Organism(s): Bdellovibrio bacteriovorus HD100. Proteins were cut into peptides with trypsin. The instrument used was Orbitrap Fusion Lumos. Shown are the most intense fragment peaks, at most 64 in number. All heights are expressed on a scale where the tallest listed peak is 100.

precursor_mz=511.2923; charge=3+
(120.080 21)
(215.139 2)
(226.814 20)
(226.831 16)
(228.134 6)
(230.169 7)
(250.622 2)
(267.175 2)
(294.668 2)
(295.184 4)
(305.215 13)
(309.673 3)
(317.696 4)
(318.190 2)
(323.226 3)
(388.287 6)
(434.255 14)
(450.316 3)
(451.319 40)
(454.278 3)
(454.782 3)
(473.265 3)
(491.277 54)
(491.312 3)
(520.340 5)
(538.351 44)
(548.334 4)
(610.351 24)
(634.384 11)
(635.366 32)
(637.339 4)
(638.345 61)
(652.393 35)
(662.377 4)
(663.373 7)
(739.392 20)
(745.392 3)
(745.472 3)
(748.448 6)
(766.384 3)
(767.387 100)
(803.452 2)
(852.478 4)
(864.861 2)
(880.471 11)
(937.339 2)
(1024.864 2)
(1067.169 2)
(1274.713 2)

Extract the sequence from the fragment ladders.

Neutral mass 1530.855 Da (precursor m/z 511.2923, 3+).

y series read C-terminus first; origin at water plus a proton (19.018):
y1 451.319: +432.301 = K(+304.21)
y2 538.351: +87.032 = S
y3 652.393: +114.042 = N
Gap between the last y ion and the whole peptide (MH+): 879.47 = an unassigned stretch

b ions, from the N-terminus, starting at a proton (1.007):
b1 434.255: +433.248 = E with the terminal +304.21
b2 491.277: +57.022 = G
b3 638.345: +147.068 = F
b4 767.387: +129.042 = E
b5 880.471: +113.084 = L/I
The last b ion falls 633.38 short of MH+ minus water, which corresponds to an unassigned stretch

Match: (tmtpro)-EGFELNSK(tmtpro), calculated mass 1530.854 Da. Caveat: nothing in these steps tells L from I.

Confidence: almost certain
Interpreted peaks: immonium F 120.080, LN internal 228.134, whole tag 305.215, y3-H2O²⁺ 317.696, y3-NH3²⁺ 318.190, b1 434.255, y1 451.319, b2-H2O 473.265, b2 491.277, y2-H2O 520.340, y2 538.351, a3 610.351, y3-H2O 634.384, y3-NH3 635.366, b3 638.345, y3 652.393, a4 739.392, y4-NH3 748.448, b4 767.387, a5 852.478, b5 880.471